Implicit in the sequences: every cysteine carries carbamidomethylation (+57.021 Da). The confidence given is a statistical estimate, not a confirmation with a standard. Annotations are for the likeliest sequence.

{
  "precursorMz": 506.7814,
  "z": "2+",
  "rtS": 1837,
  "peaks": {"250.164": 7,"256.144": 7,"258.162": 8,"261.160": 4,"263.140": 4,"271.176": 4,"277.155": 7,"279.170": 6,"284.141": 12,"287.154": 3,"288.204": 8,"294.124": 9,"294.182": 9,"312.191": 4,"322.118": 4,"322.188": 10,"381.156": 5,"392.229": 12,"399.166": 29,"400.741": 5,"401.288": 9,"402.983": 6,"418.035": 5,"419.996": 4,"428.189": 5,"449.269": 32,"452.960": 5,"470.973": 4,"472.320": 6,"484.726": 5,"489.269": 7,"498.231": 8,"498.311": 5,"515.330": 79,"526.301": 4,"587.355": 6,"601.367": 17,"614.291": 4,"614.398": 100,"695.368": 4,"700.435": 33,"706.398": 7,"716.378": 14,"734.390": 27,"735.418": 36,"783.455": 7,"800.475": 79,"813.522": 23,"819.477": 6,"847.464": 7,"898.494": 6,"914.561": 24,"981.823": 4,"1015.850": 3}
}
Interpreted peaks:
internal PW-CO	256.144
y2-NH3	271.176
internal PW	284.141
y2	288.204
b3-H2O	381.156
y6-NH3 2+	392.229
b3	399.166
y6 2+	400.741
y3	401.288
y7 2+	449.269
b4	498.231
y4-NH3	498.311
y4	515.330
y5	614.398
y6-NH3	783.455
y6	800.475
Candidates:
#1 DPWVNILR (prob. 0.99)
Elemental formula: C47H73N13O12; Precursor error: -1.9 ppm; Intensity explained: 53%; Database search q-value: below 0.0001; Taxon: Myxococcus xanthus; Measured neutral mass: 1011.548 Da; Stretches of unproven order: L7-R8

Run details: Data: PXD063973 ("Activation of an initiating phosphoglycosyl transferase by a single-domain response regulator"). Biological source: Myxococcus xanthus DK 1622. Recorded for this sample: strain: DK1622 background; material: cells. Protein digestion was performed with trypsin. The instrument was Orbitrap Exploris 480, and the fragmentation method was HCD.